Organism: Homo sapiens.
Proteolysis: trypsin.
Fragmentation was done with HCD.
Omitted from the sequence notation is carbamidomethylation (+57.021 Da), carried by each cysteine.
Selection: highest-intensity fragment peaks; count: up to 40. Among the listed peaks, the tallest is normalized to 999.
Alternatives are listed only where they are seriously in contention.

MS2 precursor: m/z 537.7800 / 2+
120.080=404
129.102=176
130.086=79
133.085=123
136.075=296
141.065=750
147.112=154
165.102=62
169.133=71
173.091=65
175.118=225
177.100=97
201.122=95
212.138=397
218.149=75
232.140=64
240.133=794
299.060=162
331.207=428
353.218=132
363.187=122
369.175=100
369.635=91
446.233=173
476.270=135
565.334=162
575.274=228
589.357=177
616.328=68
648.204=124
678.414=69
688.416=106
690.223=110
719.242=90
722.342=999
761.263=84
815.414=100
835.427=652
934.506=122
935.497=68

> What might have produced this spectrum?
(carb)-PVIFEDVGR
How sure: secure, 99%

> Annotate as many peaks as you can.
120.080 F immonium; 141.065 b1; 175.118 y1; 212.138 a2; 232.140 y2; 240.133 b2; 331.207 y3; 353.218 b3; 446.233 y4; 575.274 y5; 722.342 y6; 835.427 y7

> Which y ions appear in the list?
y1, y2, y3, y4, y5, y6 and y7.

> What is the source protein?
Mitochondrial-processing peptidase subunit alpha (PMPCA, Q10713), residues 443 to 451.

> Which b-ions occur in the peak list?
b1, b2 and b3.

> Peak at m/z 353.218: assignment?
Assignment for m/z 353.218: b3, i.e. the first 3 residues (PVI), charge 1+.